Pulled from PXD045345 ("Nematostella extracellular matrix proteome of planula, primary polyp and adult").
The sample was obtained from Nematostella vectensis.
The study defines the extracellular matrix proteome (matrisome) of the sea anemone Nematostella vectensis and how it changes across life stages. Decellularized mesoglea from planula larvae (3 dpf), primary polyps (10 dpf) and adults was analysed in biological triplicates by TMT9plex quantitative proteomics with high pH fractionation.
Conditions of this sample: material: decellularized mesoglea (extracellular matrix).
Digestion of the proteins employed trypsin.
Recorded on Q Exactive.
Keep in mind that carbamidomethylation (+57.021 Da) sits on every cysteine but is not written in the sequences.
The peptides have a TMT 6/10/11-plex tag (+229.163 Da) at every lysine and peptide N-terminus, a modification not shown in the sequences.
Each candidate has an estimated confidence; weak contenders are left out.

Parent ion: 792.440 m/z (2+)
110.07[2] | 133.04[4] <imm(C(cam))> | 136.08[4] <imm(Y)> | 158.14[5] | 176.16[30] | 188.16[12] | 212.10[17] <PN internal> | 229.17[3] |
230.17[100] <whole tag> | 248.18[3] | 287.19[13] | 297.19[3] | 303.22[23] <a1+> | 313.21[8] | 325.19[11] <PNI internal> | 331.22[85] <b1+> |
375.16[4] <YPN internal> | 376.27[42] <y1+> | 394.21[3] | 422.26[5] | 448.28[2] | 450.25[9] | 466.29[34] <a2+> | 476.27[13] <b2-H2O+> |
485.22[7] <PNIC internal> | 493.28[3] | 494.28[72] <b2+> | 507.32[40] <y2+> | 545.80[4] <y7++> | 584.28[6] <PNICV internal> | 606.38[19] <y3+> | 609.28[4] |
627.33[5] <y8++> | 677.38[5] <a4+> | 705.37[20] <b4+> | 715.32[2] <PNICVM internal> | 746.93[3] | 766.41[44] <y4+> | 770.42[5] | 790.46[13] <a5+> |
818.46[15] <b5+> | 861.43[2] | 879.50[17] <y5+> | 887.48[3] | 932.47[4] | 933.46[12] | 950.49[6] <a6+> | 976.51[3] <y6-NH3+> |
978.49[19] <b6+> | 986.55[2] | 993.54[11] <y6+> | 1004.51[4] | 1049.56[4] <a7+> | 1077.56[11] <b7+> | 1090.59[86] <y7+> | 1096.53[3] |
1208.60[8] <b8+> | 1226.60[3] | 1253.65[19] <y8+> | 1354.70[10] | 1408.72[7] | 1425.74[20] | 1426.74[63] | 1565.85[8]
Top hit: TYPNICVMK [almost certain, 99%]
PTMs: only the fixed ones | Molecular formula: C65[13C]8H120N14[15N]2O18S2 | Backbone bonds with an ion: 8 of 8 | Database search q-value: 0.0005 | Source protein: Kazal-like domain-containing protein (NEMVEDRAFT_v1g205537, A7S1Y8) | Position in protein: 506-514 | Order not shown by the fragments: none